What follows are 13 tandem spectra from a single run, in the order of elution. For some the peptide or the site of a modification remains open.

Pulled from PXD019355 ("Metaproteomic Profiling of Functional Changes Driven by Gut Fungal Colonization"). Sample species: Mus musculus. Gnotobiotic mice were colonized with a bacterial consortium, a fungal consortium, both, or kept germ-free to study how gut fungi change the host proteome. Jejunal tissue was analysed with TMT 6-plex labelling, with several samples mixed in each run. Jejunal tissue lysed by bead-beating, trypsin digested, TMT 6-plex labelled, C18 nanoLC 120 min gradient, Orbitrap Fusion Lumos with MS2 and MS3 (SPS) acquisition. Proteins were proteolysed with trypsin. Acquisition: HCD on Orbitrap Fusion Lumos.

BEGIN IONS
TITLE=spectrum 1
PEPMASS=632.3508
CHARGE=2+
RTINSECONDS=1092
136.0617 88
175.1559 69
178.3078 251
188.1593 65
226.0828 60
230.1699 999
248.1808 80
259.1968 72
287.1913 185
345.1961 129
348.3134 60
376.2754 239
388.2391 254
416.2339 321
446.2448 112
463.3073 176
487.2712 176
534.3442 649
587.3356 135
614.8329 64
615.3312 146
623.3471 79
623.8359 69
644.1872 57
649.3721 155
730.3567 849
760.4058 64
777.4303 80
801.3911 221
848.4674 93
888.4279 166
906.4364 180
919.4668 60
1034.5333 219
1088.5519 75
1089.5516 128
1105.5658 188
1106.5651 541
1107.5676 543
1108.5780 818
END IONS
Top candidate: (tmt)-GEAQDASK(tmt)
Chance of being right: 0.99
Modifications: a TMT 6/10/11-plex tag on the N-terminus and a TMT 6/10/11-plex tag on K8
Explained intensity: 58%
Marked peaks: 376.28 is y1 | 463.31 is y2 | 534.34 is y3 | 649.37 is y4 | 777.43 is y5 | 848.47 is y6 | 287.19 is b1 | 416.23 is b2 | 487.27 is b3 | 615.33 is b4 | 730.36 is b5 | 801.39 is b6 | 888.43 is b7 | 760.41 is y5-17 | 259.20 is a1 | 388.24 is a2 | 587.34 is a4 | 623.35 is parent-18(2+) | 623.84 is parent-17(2+) | 230.17 is tag ion

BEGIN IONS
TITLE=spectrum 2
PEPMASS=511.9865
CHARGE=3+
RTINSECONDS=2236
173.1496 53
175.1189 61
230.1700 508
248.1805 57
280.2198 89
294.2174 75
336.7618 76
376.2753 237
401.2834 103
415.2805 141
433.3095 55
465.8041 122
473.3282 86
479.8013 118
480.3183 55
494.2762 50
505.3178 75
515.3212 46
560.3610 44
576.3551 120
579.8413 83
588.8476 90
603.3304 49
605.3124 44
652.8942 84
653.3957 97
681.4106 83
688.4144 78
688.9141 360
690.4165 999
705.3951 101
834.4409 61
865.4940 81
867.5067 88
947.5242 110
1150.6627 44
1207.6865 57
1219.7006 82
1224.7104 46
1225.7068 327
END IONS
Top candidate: (tmt)-EK(tmt)IEAEK(tmt)
Chance of being right: 0.35
Other contenders: (tmt)-LK(tmt)EEAEK(tmt) - 0.25; another sequence or form - 0.40
Marked peaks for the leading candidate: 376.28 is y1 | 505.32 is y2 | 576.36 is y3 | 705.40 is y4 | 415.28 is b3(2+) | 479.80 is b4(2+) | 515.32 is b5(2+) | 579.84 is b6(2+) | 230.17 is tag ion

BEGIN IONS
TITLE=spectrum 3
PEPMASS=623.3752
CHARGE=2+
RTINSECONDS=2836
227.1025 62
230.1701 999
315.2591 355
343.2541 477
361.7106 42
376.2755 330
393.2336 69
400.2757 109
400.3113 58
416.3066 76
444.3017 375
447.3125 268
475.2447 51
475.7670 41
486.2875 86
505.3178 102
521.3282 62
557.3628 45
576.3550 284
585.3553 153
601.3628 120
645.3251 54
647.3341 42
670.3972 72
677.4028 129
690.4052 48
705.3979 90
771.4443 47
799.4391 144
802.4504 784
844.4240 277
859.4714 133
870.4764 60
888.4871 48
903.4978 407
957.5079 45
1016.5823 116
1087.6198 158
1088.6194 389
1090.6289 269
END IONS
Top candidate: (tmt)-ITPEEAK(tmt)
Chance of being right: 0.99
Modifications: a TMT 6/10/11-plex tag on the N-terminus and a TMT 6/10/11-plex tag on K7
Explained intensity: 65%
Marked peaks: 376.28 is y1 | 447.31 is y2 | 576.36 is y3 | 705.40 is y4 | 802.45 is y5 | 903.50 is y6 | 343.25 is b1 | 444.30 is b2 | 670.40 is b4 | 799.44 is b5 | 870.48 is b6 | 315.26 is a1 | 416.31 is a2 | 771.44 is a5 | 227.10 is int(PE) | 230.17 is tag ion

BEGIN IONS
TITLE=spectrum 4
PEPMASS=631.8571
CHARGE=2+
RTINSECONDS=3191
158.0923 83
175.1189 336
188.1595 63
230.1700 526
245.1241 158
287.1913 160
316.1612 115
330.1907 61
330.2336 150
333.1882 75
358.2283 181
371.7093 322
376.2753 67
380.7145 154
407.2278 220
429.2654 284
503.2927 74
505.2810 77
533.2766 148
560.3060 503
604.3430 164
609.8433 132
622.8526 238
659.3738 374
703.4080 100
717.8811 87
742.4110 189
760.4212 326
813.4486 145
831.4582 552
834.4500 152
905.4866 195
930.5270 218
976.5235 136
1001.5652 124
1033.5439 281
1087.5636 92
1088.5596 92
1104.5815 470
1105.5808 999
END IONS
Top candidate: (tmt)-GAAMVTAVASR
Chance of being right: 0.99
Modifications: a TMT 6/10/11-plex tag on the N-terminus
Explained intensity: 63%
Marked peaks: 175.12 is y1 | 333.19 is y3 | 503.29 is y5 | 604.34 is y6 | 703.41 is y7 | 834.45 is y8 | 905.49 is y9 | 976.52 is y10 | 287.19 is b1 | 358.23 is b2 | 429.27 is b3 | 560.31 is b4 | 659.37 is b5 | 760.42 is b6 | 831.46 is b7 | 930.53 is b8 | 1001.57 is b9 | 158.09 is y1-17 | 245.12 is y2-17 | 316.16 is y3-17 | 742.41 is b6-18 | 813.45 is b7-18 | 330.23 is a2 | 622.85 is parent-18(2+) | 230.17 is tag ion

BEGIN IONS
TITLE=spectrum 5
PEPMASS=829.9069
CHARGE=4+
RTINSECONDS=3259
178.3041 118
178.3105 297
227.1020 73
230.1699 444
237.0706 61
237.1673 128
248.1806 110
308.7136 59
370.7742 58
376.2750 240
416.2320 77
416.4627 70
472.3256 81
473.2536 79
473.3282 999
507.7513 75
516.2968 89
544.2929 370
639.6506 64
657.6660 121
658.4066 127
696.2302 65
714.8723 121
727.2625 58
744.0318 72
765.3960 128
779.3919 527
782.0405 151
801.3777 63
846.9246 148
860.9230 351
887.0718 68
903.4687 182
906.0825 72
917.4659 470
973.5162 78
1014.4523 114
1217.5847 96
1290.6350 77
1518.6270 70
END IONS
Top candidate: (tmt)-EGQPEEDGK(tmt)EYLHEEDGEEGQPK(tmt)
Chance of being right: 0.99
Modifications: a TMT 6/10/11-plex tag on the N-terminus, a TMT 6/10/11-plex tag on K9 and a TMT 6/10/11-plex tag on K23
Explained intensity: 71%
Marked peaks: 376.28 is y1 | 473.33 is y2 | 237.17 is y2(2+) | 658.41 is y4 | 973.52 is y7 | 1217.58 is y9 | 416.23 is b2 | 544.29 is b3 | 1014.45 is b7 | 714.87 is b9(2+) | 779.39 is b10(2+) | 860.92 is b11(2+) | 917.47 is b12(2+) | 657.67 is b13(3+) | 782.04 is b16(3+) | 887.07 is b19(3+) | 906.08 is b20(3+) | 516.30 is a3 | 227.10 is int(PE) | 230.17 is tag ion

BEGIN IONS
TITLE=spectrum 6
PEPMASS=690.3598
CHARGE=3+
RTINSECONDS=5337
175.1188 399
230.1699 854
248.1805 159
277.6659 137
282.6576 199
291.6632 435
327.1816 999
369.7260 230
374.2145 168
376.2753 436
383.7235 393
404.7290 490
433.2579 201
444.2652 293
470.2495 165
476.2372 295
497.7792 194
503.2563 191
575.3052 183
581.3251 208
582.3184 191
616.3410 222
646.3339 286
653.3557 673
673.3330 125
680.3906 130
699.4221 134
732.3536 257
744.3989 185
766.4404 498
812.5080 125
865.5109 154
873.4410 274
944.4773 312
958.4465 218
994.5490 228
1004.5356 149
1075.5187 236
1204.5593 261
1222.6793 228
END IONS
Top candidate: (tmt)-HSQALVEMAEQLEQAR
Chance of being right: 0.99
Modifications: a TMT 6/10/11-plex tag on the N-terminus
Explained intensity: 63%
Marked peaks: 175.12 is y1 | 374.21 is y3 | 503.26 is y4 | 616.34 is y5 | 744.40 is y6 | 873.44 is y7 | 944.48 is y8 | 1075.52 is y9 | 1204.56 is y10 | 582.32 is b3 | 291.66 is b3(2+) | 653.36 is b4 | 327.18 is b4(2+) | 766.44 is b5 | 383.72 is b5(2+) | 865.51 is b6 | 433.26 is b6(2+) | 994.55 is b7 | 497.78 is b7(2+) | 282.66 is b3-18(2+) | 230.17 is tag ion

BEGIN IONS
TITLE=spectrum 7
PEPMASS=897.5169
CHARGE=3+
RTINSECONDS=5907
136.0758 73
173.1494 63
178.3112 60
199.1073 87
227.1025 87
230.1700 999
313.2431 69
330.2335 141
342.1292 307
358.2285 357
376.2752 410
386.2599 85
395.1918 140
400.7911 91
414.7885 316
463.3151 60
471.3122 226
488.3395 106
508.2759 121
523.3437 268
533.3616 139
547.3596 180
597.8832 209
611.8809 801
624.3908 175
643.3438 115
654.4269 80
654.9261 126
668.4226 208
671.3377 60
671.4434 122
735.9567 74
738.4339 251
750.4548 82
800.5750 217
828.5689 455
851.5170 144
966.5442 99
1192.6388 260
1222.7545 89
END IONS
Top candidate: (tmt)-QLK(tmt)PPAELYPEDINTFK(tmt)
Chance of being right: 0.99
Modifications: a TMT 6/10/11-plex tag on the N-terminus, a TMT 6/10/11-plex tag on K3 and a TMT 6/10/11-plex tag on K17
Explained intensity: 82%
Marked peaks: 376.28 is y1 | 523.34 is y2 | 624.39 is y3 | 738.43 is y4 | 851.52 is y5 | 966.54 is y6 | 1192.64 is y8 | 358.23 is b1 | 471.31 is b2 | 828.57 is b3 | 414.79 is b3(2+) | 463.32 is b4(2+) | 547.36 is b6(2+) | 1222.75 is b7 | 611.88 is b7(2+) | 668.42 is b8(2+) | 330.23 is a1 | 800.58 is a3 | 199.11 is int(PE-28) | 227.10 is int(PE) | 342.13 is int(PED) | 395.19 is int(PPAE) | 508.28 is int(PPAEL) | 671.34 is int(PPAELY) | 136.08 is immonium Y | 230.17 is tag ion

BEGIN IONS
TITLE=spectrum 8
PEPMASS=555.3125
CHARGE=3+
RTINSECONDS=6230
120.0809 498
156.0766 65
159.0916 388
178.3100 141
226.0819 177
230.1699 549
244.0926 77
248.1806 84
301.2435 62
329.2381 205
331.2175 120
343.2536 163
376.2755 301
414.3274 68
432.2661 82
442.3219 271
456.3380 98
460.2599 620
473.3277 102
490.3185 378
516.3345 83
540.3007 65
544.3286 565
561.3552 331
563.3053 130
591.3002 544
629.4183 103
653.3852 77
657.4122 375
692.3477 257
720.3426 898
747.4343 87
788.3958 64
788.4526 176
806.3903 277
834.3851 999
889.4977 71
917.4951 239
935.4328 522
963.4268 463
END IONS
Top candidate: (tmt)-VSQLMEWANK(tmt)
Chance of being right: 0.99
Modifications: a TMT 6/10/11-plex tag on the N-terminus and a TMT 6/10/11-plex tag on K10
Explained intensity: 36%
Marked peaks: 376.28 is y1 | 490.32 is y2 | 561.36 is y3 | 747.43 is y4 | 329.24 is b1 | 544.33 is b3 | 657.41 is b4 | 788.45 is b5 | 917.50 is b6 | 301.24 is a1 | 516.33 is a3 | 629.42 is a4 | 889.50 is a6 | 159.09 is immonium W | 230.17 is tag ion

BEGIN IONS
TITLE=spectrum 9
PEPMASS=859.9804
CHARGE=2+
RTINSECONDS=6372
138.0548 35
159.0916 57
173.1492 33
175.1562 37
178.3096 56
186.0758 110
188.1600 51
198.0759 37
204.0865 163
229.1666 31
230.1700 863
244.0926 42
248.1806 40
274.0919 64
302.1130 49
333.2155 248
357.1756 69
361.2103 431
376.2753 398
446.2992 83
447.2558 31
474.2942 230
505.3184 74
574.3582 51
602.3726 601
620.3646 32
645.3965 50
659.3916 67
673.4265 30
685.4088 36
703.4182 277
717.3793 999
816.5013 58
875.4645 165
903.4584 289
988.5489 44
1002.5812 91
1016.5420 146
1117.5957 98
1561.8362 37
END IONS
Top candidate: (tmt)-MLQDWITPEK(tmt)
Chance of being right: 0.99
Modifications: a TMT 6/10/11-plex tag on the N-terminus and a TMT 6/10/11-plex tag on K10
Explained intensity: 86%
Marked peaks: 376.28 is y1 | 505.32 is y2 | 602.37 is y3 | 703.42 is y4 | 816.50 is y5 | 1002.58 is y6 | 361.21 is b1 | 474.29 is b2 | 717.38 is b4 | 903.46 is b5 | 1016.54 is b6 | 1117.60 is b7 | 685.41 is y4-18 | 333.22 is a1 | 446.30 is a2 | 574.36 is a3 | 875.46 is a5 | 988.55 is a6 | 244.09 is int(QD) | 302.11 is int(DW) | 357.18 is int(LQD) | 159.09 is immonium W | 230.17 is tag ion

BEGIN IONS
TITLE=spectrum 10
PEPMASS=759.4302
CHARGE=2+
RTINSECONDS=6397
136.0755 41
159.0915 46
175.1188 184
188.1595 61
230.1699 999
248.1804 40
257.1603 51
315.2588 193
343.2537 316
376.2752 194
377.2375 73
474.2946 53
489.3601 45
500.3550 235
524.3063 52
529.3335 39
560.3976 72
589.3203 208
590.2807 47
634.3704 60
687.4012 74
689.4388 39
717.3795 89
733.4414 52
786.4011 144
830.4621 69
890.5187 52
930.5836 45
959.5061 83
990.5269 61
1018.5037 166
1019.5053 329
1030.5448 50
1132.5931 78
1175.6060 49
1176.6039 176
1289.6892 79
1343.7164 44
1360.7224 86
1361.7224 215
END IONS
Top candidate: (tmt)-LWSASEDLLVR
Chance of being right: 0.99
Modifications: a TMT 6/10/11-plex tag on the N-terminus
Explained intensity: 47%
Marked peaks: 175.12 is y1 | 500.36 is y4 | 1175.61 is y10 | 343.25 is b1 | 529.33 is b2 | 687.40 is b4 | 1018.50 is b7 | 257.16 is y2-17 | 315.26 is a1 | 159.09 is immonium W | 230.17 is tag ion

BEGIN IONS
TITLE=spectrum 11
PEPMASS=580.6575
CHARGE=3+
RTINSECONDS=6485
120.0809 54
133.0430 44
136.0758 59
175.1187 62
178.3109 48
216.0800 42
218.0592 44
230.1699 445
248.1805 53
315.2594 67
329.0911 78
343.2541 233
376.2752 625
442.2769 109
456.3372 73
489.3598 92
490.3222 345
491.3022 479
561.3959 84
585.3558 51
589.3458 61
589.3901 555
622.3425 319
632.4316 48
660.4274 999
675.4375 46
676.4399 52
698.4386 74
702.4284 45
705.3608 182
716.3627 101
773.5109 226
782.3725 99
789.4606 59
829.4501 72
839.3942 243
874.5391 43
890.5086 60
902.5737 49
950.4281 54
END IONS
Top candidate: (tmt)-LFVALQGC(cam)MDK(tmt)
Chance of being right: 0.99
Modifications: a TMT 6/10/11-plex tag on the N-terminus, carbamidomethylation on C8 and a TMT 6/10/11-plex tag on K11
Explained intensity: 77%
Marked peaks: 376.28 is y1 | 491.30 is y2 | 622.34 is y3 | 782.37 is y4 | 839.39 is y5 | 343.25 is b1 | 490.32 is b2 | 589.39 is b3 | 660.43 is b4 | 773.51 is b5 | 950.43 is y6-17 | 315.26 is a1 | 561.40 is a3 | 632.43 is a4 | 218.06 is int(GC(cam)) | 120.08 is immonium F | 133.04 is immonium C(cam) | 230.17 is tag ion

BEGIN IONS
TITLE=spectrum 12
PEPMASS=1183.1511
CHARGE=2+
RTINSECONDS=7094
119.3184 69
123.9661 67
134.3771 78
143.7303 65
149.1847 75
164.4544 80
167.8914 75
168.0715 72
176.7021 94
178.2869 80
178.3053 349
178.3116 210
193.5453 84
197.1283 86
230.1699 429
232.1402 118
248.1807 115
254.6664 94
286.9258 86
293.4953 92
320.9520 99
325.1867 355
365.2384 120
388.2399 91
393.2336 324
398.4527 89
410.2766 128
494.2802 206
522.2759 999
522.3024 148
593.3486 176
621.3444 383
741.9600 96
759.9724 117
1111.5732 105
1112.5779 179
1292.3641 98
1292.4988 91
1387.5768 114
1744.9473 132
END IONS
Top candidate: (tmt)-YEVPVPLNIPSAPLSTPEGR
Chance of being right: 0.90
Modifications: a TMT 6/10/11-plex tag on the N-terminus
Explained intensity: 52%
Marked peaks: 232.14 is y2 | 1111.57 is y11 | 1744.95 is y17 | 393.23 is b1 | 522.28 is b2 | 621.34 is b3 | 365.24 is a1 | 494.28 is a2 | 593.35 is a3 | 325.19 is int(PLN) | 230.17 is tag ion

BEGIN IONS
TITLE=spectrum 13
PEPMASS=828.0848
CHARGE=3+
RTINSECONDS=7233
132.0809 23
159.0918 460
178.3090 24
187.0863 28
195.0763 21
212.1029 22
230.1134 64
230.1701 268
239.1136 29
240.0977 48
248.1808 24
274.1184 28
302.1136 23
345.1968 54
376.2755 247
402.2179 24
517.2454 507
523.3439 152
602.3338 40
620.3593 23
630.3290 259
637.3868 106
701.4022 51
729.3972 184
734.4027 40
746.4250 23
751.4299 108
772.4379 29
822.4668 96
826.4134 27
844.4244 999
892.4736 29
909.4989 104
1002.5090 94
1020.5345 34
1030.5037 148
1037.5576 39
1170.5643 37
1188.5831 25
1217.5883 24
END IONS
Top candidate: (tmt)-DGDLVDWWTQQSANNFK(tmt)
Chance of being right: 0.99
Modifications: a TMT 6/10/11-plex tag on the N-terminus and a TMT 6/10/11-plex tag on K17
Explained intensity: 93%
Marked peaks: 376.28 is y1 | 523.34 is y2 | 637.39 is y3 | 751.43 is y4 | 822.47 is y5 | 909.50 is y6 | 1037.56 is y7 | 345.20 is b1 | 402.22 is b2 | 517.25 is b3 | 630.33 is b4 | 729.40 is b5 | 844.42 is b6 | 1030.50 is b7 | 620.36 is y3-17 | 734.40 is y4-17 | 892.47 is y6-17 | 1020.53 is y7-17 | 826.41 is b6-18 | 602.33 is a4 | 701.40 is a5 | 1002.51 is a7 | 212.10 is int(TQ-18) | 230.11 is int(TQ) | 274.12 is int(DW-28) | 302.11 is int(DW) | 159.09 is immonium W | 230.17 is tag ion